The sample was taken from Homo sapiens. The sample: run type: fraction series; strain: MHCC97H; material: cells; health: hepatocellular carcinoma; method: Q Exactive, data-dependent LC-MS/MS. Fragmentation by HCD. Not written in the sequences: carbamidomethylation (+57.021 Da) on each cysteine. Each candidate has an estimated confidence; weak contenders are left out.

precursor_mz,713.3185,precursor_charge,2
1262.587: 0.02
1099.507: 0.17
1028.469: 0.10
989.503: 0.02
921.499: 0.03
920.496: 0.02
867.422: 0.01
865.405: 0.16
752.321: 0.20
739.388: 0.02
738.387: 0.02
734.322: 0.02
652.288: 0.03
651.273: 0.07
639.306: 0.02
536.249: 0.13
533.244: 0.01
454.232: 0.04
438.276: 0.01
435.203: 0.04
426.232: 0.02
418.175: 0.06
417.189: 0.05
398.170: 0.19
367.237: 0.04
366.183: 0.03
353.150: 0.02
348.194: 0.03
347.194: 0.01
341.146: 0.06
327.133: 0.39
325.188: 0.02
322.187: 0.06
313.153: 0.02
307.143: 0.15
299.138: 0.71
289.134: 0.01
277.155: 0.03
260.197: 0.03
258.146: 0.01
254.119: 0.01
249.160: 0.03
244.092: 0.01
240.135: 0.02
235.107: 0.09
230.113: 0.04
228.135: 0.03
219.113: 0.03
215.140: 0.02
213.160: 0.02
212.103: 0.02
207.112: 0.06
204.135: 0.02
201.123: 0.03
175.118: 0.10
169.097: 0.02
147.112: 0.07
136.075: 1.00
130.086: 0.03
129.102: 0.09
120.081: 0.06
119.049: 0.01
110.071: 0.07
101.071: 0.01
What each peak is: [(101.071, "immonium Q"), (129.102, "y1-H2O"), (130.086, "y1-NH3"), (136.075, "immonium Y"), (147.112, "y1"), (207.112, "internal YA-CO"), (212.103, "internal TQ-H2O"), (215.140, "internal LT"), (230.113, "internal TQ"), (235.107, "internal YA"), (249.160, "internal YL-CO"), (277.155, "internal YL"), (289.134, "y2-H2O"), (299.138, "a2"), (307.143, "y2"), (327.133, "b2"), (398.170, "b3"), (417.189, "y3-H2O"), (418.175, "y3-NH3"), (435.203, "y3"), (536.249, "y4"), (651.273, "y5"), (752.321, "y6"), (865.405, "y7"), (1028.469, "y8"), (1099.507, "y9")]
Peptide candidates:
1. YYAYLTDTQCK (99%)
Modifications: only the fixed ones; Chemical formula: C64H92N14O21S; Monoisotopic mass: 1424.6282 Da; Precursor mass error: -4.0 ppm; Cleavages seen: 9 of 10; Protein: Phosphatidylserine synthase 1 (PTDSS1, P48651); Protein positions: 338-348; Protein's organism: Homo sapiens; Neutral mass: 1424.622 Da; Residues the ladder does not order: none